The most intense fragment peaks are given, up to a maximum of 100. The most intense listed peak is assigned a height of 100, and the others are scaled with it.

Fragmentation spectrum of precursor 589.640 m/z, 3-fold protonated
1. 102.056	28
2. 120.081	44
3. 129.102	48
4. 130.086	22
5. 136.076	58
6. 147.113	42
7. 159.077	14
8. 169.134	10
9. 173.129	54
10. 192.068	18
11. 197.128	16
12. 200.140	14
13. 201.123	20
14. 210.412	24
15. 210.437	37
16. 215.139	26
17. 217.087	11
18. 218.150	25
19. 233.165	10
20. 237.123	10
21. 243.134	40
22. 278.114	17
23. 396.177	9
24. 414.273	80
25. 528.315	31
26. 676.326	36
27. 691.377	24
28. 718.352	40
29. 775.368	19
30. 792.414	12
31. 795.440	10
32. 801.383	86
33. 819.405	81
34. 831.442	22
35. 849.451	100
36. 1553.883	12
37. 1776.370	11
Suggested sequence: DGRFIETVGTYNPVAK (firm)
Chemical formula: C79H123N21O25; Calculated mass: 1765.8999 Da; From protein: Small ribosomal subunit protein bS16 (rpsP, P21474); Location: 30-45; Organism: Bacillus subtilis; Neutral mass: 1765.898 Da
Peak labels:
  147.11 y1
  218.15 y2
  414.27 y4
  528.32 y5
  691.38 y6
  792.41 y7
  849.45 y8
  718.35 b6
  819.41 b7
  129.10 y1-H2O
  130.09 y1-NH3
  200.14 y2-H2O
  201.12 y2-NH3
  831.44 y8-H2O
  801.38 b7-H2O
  159.08 internal GT
  169.13 internal PV-CO
  197.13 internal PV
  215.14 internal IE-CO
  243.13 internal IE
  278.11 internal YN
  102.06 imm(E)
  120.08 imm(F)
  136.08 imm(Y)

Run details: Origin (species): Bacillus subtilis subsp. subtilis str. 168. Experimental condition: strain: 168. Proteins were subjected to digestion with trypsin. Instrument | Q Exactive.